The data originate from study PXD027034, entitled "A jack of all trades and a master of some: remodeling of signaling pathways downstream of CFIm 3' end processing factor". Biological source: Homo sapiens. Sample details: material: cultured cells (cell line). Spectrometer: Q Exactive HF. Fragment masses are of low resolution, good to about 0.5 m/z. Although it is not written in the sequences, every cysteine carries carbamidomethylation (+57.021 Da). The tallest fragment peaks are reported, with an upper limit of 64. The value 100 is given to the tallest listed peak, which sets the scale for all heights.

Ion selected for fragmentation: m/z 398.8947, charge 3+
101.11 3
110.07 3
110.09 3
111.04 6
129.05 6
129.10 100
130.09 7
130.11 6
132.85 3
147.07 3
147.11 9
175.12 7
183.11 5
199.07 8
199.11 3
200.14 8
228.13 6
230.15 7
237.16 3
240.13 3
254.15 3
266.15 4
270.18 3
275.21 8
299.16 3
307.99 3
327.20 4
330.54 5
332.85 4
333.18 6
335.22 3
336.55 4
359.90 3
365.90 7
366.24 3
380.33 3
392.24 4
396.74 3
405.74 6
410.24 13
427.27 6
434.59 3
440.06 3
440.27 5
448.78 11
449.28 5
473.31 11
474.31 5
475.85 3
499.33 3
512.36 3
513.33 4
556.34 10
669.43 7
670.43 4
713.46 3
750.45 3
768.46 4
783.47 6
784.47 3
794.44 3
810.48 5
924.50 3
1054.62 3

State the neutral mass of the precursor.
With 1.00728 as the proton mass, (m/z − 1.00728) × 3 = 1193.662 Da.

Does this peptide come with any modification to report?
Yes, the peptide has phosphorylation on S8.

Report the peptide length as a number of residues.
Residue count: 9.

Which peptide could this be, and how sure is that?
KWIINLLS(ph)K 0.99

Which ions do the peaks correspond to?
101.11 (a1) | 129.10 (y1-H2O) | 147.11 (y1) | 335.22 (y6-H3PO4 2+) | 410.24 (b3-H2O or y3-NH3) | 427.27 (y3) | 475.85 (b8-H3PO4 2+) | 556.34 (y5-H3PO4) | 669.43 (y6-H3PO4) | 670.43 (y6-H3PO4 iso1) | 768.46 (b6)